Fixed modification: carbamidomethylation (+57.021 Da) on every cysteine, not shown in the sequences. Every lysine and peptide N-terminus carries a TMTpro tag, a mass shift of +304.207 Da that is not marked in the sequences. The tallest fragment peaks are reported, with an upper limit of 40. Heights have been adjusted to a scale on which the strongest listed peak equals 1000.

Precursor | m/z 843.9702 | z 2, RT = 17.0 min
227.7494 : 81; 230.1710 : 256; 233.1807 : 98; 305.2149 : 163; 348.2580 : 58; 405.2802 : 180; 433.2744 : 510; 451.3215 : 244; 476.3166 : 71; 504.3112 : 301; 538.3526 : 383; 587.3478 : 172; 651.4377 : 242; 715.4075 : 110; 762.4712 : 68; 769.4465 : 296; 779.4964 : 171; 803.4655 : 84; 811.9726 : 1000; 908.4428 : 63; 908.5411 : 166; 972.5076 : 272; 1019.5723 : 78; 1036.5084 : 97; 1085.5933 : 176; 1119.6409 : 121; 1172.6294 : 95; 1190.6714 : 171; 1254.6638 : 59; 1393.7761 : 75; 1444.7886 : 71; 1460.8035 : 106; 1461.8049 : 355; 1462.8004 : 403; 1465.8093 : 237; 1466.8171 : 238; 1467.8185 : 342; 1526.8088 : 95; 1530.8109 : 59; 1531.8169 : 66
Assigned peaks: 451.3215 = y_1+ +K | 538.3526 = y_2+ +S | 651.4377 = y_3+ +L | 779.4964 = y_4+ +Q | 908.5411 = y_5+ +E | 1254.6638 = y_8+ +AM[Oxidation]Q | 433.2744 = b_1+ +Q | 504.3112 = b_2+ +A | 908.4428 = b_5+ +M[Oxidation]QE | 1036.5084 = b_6+ +Q | 762.4712 = y_4-NH3+ | 1019.5723 = y_6-NH3+ | 1119.6409 = y_7-CH4SO+ | 1190.6714 = y_8-CH4SO+ | 587.3478 = b_3-CH4SO+ | 715.4075 = b_4-CH4SO+ | 972.5076 = b_6-CH4SO+ | 1085.5933 = b_7-CH4SO+ | 1172.6294 = b_8-CH4SO+ | 405.2802 = a_1+ | 476.3166 = a_2+ | 811.9726 = prec-CH4SO++ | 305.2149 = tag ion
Interpretation: QAM[Oxidation]QEQLSK [firm, 99%]
Mods: oxidation on M3
Formula: C59[13C]14H125N15[15N]4O23S
Calculated monoisotopic mass: 1685.9268 Da
Explained intensity: 63%
Bond coverage: 7 of 8
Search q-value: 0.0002
Species: Homo sapiens
Residues the ladder does not order: M3-Q4

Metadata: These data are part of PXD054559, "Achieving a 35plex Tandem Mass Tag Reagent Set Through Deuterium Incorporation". Sample origin: Homo sapiens. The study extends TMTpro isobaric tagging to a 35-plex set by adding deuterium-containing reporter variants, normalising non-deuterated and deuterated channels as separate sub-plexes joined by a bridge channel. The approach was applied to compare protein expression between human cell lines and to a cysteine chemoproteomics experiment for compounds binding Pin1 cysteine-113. Conditions of this sample: material: cells. enzyme=trypsin. MS2 fragmentation method: HCD.